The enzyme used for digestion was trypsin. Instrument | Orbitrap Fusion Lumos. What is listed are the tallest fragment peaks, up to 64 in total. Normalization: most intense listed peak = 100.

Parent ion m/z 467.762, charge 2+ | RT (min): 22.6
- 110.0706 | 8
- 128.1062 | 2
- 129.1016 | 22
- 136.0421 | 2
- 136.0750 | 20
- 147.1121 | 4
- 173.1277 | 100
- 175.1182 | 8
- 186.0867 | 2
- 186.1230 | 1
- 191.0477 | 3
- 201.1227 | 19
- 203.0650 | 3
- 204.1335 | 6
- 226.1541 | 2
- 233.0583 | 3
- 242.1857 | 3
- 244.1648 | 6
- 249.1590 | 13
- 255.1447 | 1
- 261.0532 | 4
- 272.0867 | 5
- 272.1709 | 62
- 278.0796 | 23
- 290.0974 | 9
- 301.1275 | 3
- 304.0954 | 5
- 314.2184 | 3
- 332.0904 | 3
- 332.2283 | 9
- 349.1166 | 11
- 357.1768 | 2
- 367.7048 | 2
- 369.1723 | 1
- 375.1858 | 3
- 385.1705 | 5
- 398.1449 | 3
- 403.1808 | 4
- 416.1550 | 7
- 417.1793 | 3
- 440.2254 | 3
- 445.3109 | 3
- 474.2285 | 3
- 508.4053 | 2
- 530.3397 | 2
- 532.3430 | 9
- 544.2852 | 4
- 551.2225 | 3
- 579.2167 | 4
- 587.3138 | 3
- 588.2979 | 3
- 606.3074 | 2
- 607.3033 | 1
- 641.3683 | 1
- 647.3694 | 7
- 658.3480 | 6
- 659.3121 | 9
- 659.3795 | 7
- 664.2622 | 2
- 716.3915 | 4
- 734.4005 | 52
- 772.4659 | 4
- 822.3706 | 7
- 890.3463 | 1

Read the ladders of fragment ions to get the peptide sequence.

Precursor record: m/z 467.762 | charge 2+ | neutral mass 933.509 Da.

Here is the y series, read from the C-terminus and starting from water plus a proton (19.018):
y1 147.1121: +128.0943 = K
y2 204.1335: +57.0214 = G
y3 332.2283: +128.0948 = K
y4 445.3109: +113.0826 = L/I
y5 532.3430: +87.0321 = S
y6 647.3694: +115.0264 = D
y7 734.4005: +87.0311 = S
Spacing between the final y ion and MH+: 200.12 = possibly L/I + S, or T + V

The b-ion series, read from the N-terminus, with a start of 1.007 (one proton):
b2 201.1227: +200.1154 = possibly L/I + S, or T + V
b4 403.1808: +202.0581 = possibly A + M, or D + S

Putting the steps together: {200.1154}SDSLKGK. This is not a full sequence. L stands for leucine or isoleucine, which have the same mass.

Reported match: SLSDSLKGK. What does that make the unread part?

200.1154 = SL (calculated 200.116)
The peptide's calculated mass is 933.513 Da.

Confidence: almost certain
Peak annotations: y1-H2O (129.1016), y1 (147.1121), a2 (173.1277), y2-H2O (186.1230), b2 (201.1227), internal SD (203.0650), y2 (204.1335), internal LK (242.1857), internal SDS-H2O (272.0867), internal SDS (290.0974), y3-H2O (314.2184), y3 (332.2283), y7++ (367.7048), a4 (375.1858), b4-H2O (385.1705), b4 (403.1808), y4 (445.3109), y5 (532.3430), y6 (647.3694), y7-H2O (716.3915), y7 (734.4005)